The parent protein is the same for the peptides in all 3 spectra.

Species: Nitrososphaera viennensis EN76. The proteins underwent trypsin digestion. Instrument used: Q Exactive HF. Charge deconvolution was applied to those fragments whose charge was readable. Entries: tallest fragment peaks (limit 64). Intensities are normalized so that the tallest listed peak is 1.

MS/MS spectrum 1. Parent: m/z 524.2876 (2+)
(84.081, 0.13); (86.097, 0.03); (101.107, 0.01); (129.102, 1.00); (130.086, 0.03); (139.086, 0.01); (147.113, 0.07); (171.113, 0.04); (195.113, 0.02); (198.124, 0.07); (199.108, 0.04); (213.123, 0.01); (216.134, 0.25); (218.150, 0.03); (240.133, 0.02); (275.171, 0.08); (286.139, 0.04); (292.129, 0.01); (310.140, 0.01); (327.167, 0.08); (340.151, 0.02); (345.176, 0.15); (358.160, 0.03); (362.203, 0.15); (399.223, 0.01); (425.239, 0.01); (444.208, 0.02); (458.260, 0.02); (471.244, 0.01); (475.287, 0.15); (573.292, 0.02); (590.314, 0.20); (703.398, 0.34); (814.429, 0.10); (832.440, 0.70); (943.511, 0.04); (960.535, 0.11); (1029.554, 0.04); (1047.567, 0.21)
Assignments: imm K-NH3 at 84.08, imm L/I at 86.10, imm K at 101.11, y(1)-H2O at 129.10, y(1)-NH3 at 130.09, y(1) at 147.11, b(2)-H2O at 198.12, b(2)-NH3 at 199.11, b(2) at 216.13, y(2) at 218.15, y(3) at 275.17, b(3)-H2O at 327.17, int. EID-H2O at 340.15, b(3) at 345.18, int. EID at 358.16, y(4) at 362.20, b(4) at 458.26, int. EIDI at 471.24, y(5) at 475.29, b(5) at 573.29, y(6) at 590.31, y(7) at 703.40, y(8)-H2O at 814.43, y(8) at 832.44, y(9)-NH3 at 943.51, y(9) at 960.54, parent at 1047.57
Best hit: SKEIDISGAK (prob. 0.99)

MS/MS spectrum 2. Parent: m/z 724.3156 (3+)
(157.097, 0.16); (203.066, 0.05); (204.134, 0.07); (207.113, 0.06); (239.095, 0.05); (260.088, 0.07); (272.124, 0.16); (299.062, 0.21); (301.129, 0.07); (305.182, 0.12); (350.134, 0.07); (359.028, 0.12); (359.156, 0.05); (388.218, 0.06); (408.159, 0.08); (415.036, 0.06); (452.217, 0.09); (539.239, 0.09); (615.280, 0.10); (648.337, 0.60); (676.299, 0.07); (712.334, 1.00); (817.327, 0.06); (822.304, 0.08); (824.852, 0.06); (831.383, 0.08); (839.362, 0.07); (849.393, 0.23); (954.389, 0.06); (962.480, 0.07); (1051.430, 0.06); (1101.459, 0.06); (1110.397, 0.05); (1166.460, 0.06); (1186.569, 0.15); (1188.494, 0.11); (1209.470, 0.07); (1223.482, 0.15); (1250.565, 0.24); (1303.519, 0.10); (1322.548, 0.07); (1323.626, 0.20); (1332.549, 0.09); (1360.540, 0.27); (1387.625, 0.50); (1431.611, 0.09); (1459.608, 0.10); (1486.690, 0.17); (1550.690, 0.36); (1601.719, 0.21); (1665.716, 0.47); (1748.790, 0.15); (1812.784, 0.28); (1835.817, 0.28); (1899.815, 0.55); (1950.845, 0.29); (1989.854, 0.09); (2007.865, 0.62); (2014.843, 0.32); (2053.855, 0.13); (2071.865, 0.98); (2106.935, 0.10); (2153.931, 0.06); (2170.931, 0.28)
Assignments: b(2) at 157.10, int. DS at 203.07, y(2) at 204.13, int. GDS at 260.09, b(3) at 272.12, int. YH at 301.13, y(3) at 305.18, int. DSF at 350.13, b(4) at 359.16, y(4)-CH4SO at 388.22, int. PYM(ox) at 408.16, y(4) at 452.22, int. HC(cam)QL at 539.24, y(5) at 615.28, y(6)-CH4SO at 648.34, y(6) at 712.33, y(13)-NH3²⁺ at 824.85, y(7)-H2O at 831.38, y(7) at 849.39, y(8) at 962.48, y(10)-CH4SO at 1186.57, b(10) at 1209.47, y(10) at 1250.57, b(11) at 1322.55, y(11)-CH4SO at 1323.63, y(11) at 1387.63, a(12) at 1431.61, b(12) at 1459.61, y(12)-CH4SO at 1486.69, y(12) at 1550.69, y(13)-CH4SO at 1601.72, y(13) at 1665.72, y(14)-CH4SO at 1748.79, y(14) at 1812.78, y(15)-CH4SO at 1835.82, y(15) at 1899.82, y(16)-CH4SO at 1950.85, y(17)-CH4SO at 2007.87, y(16) at 2014.84, y(17)-H2O at 2053.86, y(17) at 2071.87, parent at 2170.93
Best hit: VGDSFDYHC(cam)QLHPYM(ox)TGK (prob. 0.99)

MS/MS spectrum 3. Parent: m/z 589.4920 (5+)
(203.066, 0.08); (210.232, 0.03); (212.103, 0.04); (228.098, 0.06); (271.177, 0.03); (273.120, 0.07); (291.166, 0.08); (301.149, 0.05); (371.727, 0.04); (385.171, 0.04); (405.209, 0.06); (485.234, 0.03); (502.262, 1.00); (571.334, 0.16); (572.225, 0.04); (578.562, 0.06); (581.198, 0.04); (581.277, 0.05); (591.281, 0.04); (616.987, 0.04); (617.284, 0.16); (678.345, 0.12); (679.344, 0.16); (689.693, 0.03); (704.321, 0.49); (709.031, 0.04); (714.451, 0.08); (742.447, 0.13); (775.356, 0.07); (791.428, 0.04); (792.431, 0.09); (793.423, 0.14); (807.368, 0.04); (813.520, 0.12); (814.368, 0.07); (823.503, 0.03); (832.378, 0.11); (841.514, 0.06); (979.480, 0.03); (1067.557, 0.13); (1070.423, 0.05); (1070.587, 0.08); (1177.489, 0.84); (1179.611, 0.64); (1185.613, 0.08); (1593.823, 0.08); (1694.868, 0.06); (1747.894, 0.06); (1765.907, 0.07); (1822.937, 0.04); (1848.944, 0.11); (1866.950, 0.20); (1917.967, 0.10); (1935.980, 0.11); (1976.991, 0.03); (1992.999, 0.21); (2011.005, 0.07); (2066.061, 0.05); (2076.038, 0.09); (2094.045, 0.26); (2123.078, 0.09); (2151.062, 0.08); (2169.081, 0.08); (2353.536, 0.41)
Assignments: int. DS at 203.07, int. PN at 212.10, y(3) at 291.17, b(3) at 301.15, b(7)²⁺ at 371.73, y(4) at 405.21, y(5)-NH3 at 485.23, y(5) at 502.26, y(6) at 617.28, y(7) at 704.32, a(7) at 714.45, b(7) at 742.45, y(8) at 775.36, a(8) at 813.52, y(9)-H2O at 814.37, b(8)-H2O at 823.50, y(9) at 832.38, b(8) at 841.51, b(10) at 1070.59, b(11) at 1185.61, b(15) at 1593.82, b(16) at 1694.87, b(17)-H2O at 1747.89, b(17) at 1765.91, b(18)-H2O at 1848.94, b(18) at 1866.95, b(19)-H2O at 1935.98, b(20)-H2O at 1993.00, b(20) at 2011.01, b(21)-H2O at 2094.05, b(22)-H2O at 2151.06, b(22) at 2169.08
Best hit: KGDKLTVVNDDSAIHTATSGTGASDPNSGK (prob. 0.99)

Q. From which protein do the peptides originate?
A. Putative blue (Type 1) copper domain protein (NVIE_027550, A0A060HVG4).

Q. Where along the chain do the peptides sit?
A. SKEIDISGAK (140-149), VGDSFDYHCQLHPYMTGK (150-167), KGDKLTVVNDDSAIHTATSGTGASDPNSGK (213-242).

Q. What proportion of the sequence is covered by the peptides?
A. covered=58; length=284 residues; coverage=20%